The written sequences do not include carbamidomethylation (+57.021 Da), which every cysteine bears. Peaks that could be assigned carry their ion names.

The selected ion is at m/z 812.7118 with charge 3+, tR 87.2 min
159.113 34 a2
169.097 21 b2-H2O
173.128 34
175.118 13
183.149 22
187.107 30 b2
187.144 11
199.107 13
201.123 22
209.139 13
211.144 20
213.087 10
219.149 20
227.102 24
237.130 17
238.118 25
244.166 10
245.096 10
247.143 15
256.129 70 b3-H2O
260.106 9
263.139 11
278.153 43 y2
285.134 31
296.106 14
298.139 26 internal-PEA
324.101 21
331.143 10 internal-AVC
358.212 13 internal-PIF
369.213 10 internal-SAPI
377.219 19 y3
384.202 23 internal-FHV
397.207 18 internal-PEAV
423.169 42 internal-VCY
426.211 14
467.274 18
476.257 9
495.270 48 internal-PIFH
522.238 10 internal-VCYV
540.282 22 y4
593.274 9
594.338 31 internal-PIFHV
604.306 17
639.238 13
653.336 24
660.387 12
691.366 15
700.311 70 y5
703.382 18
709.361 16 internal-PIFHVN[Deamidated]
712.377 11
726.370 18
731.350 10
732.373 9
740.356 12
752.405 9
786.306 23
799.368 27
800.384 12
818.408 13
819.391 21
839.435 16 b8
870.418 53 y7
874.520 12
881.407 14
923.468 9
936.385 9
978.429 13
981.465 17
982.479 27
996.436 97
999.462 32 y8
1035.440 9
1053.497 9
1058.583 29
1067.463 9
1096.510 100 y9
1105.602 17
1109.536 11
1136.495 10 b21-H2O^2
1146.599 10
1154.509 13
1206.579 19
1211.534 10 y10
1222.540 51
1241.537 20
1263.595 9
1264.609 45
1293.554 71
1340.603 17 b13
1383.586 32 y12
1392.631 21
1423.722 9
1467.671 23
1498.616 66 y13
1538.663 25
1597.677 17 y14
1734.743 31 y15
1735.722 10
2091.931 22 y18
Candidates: {"VSSAPIFHVN[Deamidated]GDDPEAVCYVMK": "almost certain, 99%"}
Modified residues: deamidation on N10
Calculated mass: 2435.1137 Da
Mass error: -0.1 ppm
Explained intensity: 43%
Bonds covered: 14 of 21
Observed mass: 2435.114 Da

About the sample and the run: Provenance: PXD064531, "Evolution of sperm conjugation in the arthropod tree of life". Conditions of this sample: organism: Cuerna striata; material: spermatostyles (pooled from several males); extract: SDS-PAGE gel slice, in-gel tryptic digest; fraction: gel slice 2. The digest was prepared with trypsin. Which instrument? Orbitrap Fusion Lumos.